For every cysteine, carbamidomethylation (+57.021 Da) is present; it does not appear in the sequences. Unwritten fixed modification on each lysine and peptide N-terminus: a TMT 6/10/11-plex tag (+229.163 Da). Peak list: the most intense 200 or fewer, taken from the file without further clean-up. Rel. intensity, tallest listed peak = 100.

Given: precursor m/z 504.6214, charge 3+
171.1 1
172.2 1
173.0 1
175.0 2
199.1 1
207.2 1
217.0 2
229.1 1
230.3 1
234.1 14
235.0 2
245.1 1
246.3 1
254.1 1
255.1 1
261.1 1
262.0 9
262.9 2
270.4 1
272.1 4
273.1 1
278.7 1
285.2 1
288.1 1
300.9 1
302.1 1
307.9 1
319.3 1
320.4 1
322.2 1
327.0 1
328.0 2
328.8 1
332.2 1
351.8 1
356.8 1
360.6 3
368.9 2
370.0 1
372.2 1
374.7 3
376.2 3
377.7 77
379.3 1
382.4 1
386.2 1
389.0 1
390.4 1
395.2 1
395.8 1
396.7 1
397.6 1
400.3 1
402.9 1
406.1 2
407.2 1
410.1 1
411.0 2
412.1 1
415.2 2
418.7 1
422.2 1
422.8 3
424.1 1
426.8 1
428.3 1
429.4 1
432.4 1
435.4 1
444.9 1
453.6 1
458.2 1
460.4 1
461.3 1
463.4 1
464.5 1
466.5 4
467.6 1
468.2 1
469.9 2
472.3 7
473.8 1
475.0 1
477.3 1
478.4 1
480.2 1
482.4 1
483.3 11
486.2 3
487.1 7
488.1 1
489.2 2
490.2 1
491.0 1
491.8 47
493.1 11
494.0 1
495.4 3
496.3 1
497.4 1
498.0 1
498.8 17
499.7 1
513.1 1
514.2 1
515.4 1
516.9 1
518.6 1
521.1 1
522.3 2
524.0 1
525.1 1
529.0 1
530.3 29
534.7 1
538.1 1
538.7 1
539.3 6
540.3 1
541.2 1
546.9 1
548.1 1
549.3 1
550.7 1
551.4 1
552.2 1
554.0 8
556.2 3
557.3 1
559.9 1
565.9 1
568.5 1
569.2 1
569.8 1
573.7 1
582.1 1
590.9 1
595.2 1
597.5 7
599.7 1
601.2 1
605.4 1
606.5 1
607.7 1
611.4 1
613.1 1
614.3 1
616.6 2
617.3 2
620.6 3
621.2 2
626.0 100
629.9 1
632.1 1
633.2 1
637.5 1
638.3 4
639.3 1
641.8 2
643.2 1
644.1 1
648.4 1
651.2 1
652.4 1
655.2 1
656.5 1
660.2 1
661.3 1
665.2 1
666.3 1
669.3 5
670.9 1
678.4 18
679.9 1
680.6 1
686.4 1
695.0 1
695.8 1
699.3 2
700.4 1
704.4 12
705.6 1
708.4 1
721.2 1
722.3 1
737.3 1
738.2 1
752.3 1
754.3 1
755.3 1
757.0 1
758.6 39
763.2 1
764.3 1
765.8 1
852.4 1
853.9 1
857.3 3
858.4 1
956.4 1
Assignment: GQDLDVVQRPR
How sure: firm, 99%
Could also be: -
Mods: only the fixed ones | Calculated monoisotopic mass: 1510.8419 Da | Mass error: +0.3 ppm | Matched intensity: 40% | Cleavages seen: 6 of 10 | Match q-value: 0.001 | Protein: Plexin-B1 (Plxnb1, Q8CJH3) | Position in protein: 1272-1282 | Taxon: Mus musculus | Measured neutral mass: 1510.842 Da
Ions assigned: y6++ 377.7; y8++ 491.8; b5 758.6; b3 530.3; precursor-H2O+++ 498.8; y4-NH3 539.3; b10++ 669.3; y2 272.1; b6 857.3; y4 556.2; b7-H2O++ 469.9; y4-NH3 isotope 540.3; b6 isotope 858.4; y4 isotope 557.3

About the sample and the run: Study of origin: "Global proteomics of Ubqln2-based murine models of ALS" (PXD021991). The study covers Homo sapiens and Mus musculus. Sample conditions: material: hippocampus; tmt channels: Ubqln2 knockout and wild type littermates mixed; method: TMT10-plex SPS-MS3, Orbitrap Fusion; fraction: 10. The protease used was trypsin. Fragmentation technique: CID. Fragment masses are of low resolution, good to about 0.5 m/z.